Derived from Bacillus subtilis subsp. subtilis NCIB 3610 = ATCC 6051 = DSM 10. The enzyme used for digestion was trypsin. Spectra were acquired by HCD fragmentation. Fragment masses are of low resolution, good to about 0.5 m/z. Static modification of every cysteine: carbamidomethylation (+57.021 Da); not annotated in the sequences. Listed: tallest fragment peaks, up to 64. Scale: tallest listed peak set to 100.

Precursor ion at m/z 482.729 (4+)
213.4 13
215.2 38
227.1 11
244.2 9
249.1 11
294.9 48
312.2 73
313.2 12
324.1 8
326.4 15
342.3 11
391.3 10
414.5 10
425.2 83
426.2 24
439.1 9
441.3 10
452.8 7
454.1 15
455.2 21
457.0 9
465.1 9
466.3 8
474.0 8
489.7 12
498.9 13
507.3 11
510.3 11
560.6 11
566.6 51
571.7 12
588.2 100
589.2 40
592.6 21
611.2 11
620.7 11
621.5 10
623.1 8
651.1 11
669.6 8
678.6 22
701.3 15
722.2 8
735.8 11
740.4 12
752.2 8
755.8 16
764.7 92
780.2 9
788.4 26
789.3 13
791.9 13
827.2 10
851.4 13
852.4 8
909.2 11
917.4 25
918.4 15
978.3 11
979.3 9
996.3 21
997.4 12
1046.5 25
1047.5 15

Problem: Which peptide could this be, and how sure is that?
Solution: TLWGDDGHEESIYLHR (confident)

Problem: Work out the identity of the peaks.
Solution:
mz,ion
312.2,y(2)
425.2,y(3)
588.2,y(4)
294.9,y(4)++
701.3,y(5)
788.4,y(6)
917.4,y(7)
1046.5,y(8)
620.7,y(10)++
678.6,y(11)++
452.8,y(11)+++
735.8,y(12)++
764.7,y(13)++
215.2,b(2)
752.2,b(13)++
426.2,y(3) isotope
589.2,y(4) isotope
789.3,y(6) isotope
918.4,y(7) isotope
1047.5,y(8) isotope

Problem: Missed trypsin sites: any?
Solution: No missed cleavages.

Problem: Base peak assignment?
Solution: m/z 588.2, ion y(4), the last 4 residues (YLHR), charge 1+.